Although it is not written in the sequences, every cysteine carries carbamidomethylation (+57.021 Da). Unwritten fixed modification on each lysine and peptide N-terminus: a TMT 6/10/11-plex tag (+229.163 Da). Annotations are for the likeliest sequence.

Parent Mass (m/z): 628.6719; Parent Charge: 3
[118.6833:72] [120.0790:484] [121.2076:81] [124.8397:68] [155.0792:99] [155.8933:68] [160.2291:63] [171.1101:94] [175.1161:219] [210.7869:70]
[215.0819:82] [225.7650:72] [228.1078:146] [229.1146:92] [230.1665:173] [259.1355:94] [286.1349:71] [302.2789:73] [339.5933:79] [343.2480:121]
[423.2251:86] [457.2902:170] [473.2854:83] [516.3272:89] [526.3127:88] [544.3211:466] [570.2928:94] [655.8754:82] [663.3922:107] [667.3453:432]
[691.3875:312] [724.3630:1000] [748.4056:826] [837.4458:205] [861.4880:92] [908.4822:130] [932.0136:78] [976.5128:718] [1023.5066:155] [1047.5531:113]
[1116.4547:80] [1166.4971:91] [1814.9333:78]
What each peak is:
120.0790 imm(F)
155.0792 internal-GP
171.1101 internal-GL
175.1161 y1
229.1146 internal-LD
230.1665 intact tag
259.1355 y2-NH3
286.1349 internal-GLD
343.2480 b1
423.2251 y3
457.2902 b2
516.3272 a3
526.3127 b3-H2O
544.3211 b3
570.2928 y4
663.3922 a4
667.3453 y5
691.3875 b4
724.3630 y6
748.4056 b5
837.4458 y7
861.4880 b6
908.4822 y8
976.5128 b7
1023.5066 y9
1047.5531 b8
Assignment: LNSFGLDAIGPFFTR
How sure: confident
Competing matches: -
Modifications: only the fixed ones
Formula: C86[13C]4H135N20[15N]O23
Calculated monoisotopic mass: 1883.0144 Da
Error: -10.9 ppm
Share of listed intensity explained: 83%
Bonds covered: 13 of 14

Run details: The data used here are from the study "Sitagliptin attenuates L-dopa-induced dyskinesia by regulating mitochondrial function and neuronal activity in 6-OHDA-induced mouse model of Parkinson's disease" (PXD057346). The specimen is from Mus musculus. Sample conditions: run type: fraction series; material: striatum; mixed conditions: vehicle + L-dopa and sitagliptin + L-dopa; fraction: fraction 07. Digestion was done with trypsin. Spectra were recorded on Orbitrap Exploris 240 using HCD fragmentation.